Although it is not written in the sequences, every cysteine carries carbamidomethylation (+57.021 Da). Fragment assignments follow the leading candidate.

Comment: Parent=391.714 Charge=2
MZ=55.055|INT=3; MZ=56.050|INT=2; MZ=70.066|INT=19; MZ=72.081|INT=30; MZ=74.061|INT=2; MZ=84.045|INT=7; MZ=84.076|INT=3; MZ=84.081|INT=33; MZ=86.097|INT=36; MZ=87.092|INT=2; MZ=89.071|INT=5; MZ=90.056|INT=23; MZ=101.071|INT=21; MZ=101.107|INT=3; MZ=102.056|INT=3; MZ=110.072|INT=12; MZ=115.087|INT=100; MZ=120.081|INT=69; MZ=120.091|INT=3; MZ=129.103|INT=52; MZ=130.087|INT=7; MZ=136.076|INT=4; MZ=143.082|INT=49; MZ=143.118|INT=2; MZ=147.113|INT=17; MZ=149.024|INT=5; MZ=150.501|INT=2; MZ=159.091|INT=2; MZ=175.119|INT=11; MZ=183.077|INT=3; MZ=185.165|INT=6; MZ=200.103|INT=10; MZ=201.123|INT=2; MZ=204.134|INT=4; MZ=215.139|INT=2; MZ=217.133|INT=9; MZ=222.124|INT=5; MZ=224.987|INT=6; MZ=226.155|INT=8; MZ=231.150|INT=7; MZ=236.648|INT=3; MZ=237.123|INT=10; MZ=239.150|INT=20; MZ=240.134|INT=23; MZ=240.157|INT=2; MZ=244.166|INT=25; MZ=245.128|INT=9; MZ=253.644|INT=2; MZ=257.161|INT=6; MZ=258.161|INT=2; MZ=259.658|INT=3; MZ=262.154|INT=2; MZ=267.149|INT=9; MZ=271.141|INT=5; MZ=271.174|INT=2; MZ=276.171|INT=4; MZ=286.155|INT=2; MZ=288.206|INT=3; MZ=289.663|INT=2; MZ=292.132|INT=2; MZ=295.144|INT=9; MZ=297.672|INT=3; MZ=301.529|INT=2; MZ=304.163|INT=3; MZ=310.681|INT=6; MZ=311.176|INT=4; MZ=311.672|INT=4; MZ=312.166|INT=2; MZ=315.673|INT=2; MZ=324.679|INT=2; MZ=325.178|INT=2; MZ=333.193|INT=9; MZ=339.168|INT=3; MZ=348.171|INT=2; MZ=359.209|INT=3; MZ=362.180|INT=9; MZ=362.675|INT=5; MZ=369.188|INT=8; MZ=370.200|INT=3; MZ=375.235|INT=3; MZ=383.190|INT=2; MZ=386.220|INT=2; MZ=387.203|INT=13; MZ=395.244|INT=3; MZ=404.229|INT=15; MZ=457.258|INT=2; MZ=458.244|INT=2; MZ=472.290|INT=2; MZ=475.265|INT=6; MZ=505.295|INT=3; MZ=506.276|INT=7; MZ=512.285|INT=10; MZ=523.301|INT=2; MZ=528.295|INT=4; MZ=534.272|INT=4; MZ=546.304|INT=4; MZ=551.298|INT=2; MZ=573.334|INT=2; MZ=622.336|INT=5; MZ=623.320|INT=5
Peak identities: 84.05: immonium Q-NH3, 84.08: immonium K-NH3, 90.06: y1, 101.07: immonium Q, 101.11: immonium K, 115.09: a2, 120.08: immonium F, 143.08: b2, 237.12: y2, 271.14: b3, 312.17: y5-NH3(2+), 404.23: internal QKF, 475.27: internal AQKF, 512.29: y4, 528.30: b5-H2O, 546.30: b5, 551.30: internal QKFF, 623.32: y5-NH3
Match: AAQKFFA
Confidence in the match: 0.80
Precursor neutral mass: 781.413 Da

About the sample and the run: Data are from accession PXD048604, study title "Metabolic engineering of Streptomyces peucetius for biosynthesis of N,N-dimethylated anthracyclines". The sample was sourced from Streptomyces peucetius subsp. caesius. The proteins underwent trypsin digestion. The peptide ions were fragmented by HCD; the mass spectrometer was Q Exactive HF.